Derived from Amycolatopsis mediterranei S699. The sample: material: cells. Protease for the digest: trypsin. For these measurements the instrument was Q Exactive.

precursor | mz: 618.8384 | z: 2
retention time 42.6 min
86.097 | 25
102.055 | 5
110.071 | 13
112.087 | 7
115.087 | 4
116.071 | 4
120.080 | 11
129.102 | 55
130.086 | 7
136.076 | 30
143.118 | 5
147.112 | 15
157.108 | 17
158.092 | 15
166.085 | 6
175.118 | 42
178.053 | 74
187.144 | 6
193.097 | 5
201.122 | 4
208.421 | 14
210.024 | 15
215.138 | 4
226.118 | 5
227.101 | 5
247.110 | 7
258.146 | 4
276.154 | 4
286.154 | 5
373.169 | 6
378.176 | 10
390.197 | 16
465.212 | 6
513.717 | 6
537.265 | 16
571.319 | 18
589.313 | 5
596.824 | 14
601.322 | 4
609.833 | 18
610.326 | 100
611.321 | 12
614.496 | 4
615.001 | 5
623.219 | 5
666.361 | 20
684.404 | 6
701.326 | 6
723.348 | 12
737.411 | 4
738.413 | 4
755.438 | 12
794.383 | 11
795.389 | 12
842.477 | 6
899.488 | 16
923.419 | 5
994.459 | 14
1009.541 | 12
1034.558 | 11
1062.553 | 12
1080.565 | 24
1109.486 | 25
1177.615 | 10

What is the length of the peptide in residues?
It has 11 residues.

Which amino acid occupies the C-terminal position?
That is arginine (R).

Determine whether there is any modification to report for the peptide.
Modifications to report: none.

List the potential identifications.
1) RATLELASGYR: 99%

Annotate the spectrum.
175.118 = y1; 666.361 = y6; 795.389 = y7; 1009.541 = y9; 1080.565 = y10; 571.319 = b5; 684.404 = b6; 755.438 = b7; 842.477 = b8; 899.488 = b9; 1062.553 = b10; 157.108 = y1-H2O; 158.092 = y1-NH3; 378.176 = y3-NH3; 465.212 = y4-NH3; 738.413 = b7-NH3; 1034.558 = a10; 609.833 = p-H2O 2+; 610.326 = p-NH3 2+; 187.144 = internal TL-CO; 215.138 = internal TL; 86.097 = L/I immonium; 102.055 = E immonium; 112.087 = R-NH3 immonium; 136.076 = Y immonium

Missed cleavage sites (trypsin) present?
The chain stayed uncut after R1, which makes 1.